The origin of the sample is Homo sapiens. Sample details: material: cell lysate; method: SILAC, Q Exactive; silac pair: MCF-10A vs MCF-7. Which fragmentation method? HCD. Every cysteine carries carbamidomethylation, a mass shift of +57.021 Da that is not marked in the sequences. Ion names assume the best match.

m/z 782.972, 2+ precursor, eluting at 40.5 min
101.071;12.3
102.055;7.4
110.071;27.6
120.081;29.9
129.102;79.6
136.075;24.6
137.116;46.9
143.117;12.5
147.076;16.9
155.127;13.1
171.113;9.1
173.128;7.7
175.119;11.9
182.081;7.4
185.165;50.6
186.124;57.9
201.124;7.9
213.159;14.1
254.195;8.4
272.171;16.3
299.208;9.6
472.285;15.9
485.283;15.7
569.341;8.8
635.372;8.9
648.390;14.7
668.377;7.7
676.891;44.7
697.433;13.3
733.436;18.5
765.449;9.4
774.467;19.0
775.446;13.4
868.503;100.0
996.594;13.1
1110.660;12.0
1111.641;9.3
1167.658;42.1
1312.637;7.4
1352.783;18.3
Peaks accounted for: y1 175.119; y2 272.171; y4 472.285; y7 868.503; y8 996.594; y9 1110.660; y10 1167.658; y11++ 648.390; y12 1352.783; y12++ 676.891; y13++ 733.436; b2 213.159; b6 569.341; b7 697.433; y12-NH3++ 668.377; a2 185.165; parent-NH3++ 774.467; internal IG-CO 143.117; internal IG 171.113; internal IS-CO 173.128; internal GK 186.124; internal IS 201.124; internal IGK 299.208
Suggested sequence: VIGKGNKPWISLPR
Estimated probability: 99%
Modified residues: none
Species: Homo sapiens